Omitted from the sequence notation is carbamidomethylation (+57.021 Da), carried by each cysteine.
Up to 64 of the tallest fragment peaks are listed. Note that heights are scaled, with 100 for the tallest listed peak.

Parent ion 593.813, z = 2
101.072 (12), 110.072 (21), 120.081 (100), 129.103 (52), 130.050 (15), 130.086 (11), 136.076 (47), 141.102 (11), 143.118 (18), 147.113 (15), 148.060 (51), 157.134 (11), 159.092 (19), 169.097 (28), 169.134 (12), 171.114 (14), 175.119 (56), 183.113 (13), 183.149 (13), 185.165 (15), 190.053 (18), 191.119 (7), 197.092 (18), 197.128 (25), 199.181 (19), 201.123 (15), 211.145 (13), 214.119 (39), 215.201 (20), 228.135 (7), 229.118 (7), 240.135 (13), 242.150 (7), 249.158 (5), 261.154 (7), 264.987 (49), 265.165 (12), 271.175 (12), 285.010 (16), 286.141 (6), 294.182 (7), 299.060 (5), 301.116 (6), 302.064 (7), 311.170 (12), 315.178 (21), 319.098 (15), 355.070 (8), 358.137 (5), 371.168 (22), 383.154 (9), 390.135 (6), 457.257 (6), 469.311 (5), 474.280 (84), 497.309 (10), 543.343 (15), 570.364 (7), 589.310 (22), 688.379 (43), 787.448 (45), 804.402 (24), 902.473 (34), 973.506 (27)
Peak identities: {"y1 +R": 175.119, "y3 +WI": 474.280, "y4 +D": 589.310, "y5 +V": 688.379, "y6 +V": 787.448, "y7 +D": 902.473, "y8 +A": 973.506, "b2 +VN": 214.119, "y2-NH3": 271.175, "y3-NH3": 457.257, "b2-NH3": 197.092, "b4-NH3": 383.154, "int. ADV": 286.141, "int. NAD": 301.116, "imm. W": 159.092}
Assignment: VNADVVDWIR
Certainty: 0.99
Mods: none | Protein: Protein-glutamine gamma-glutamyltransferase 2 (Tgm2, P21981) | Protein positions: 397-406 | Measured neutral mass: 1185.611 Da | Termini: one end was not made by the enzyme

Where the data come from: Sampled organism(s): Mus musculus. The study asks whether obesity and type 2 diabetes-like metabolic conditions increase glycation, glycoxidation and carbonylation of proteins in antigen presenting cells. Dendritic cells were isolated from leptin-deficient Ob/Ob mice and age-matched C57BL/6 controls in biological triplicates, and label-free bottom-up proteomics mapped redox-mediated post-translational modifications. Digestion protease: trypsin. The spectra were recorded on Q Exactive HF.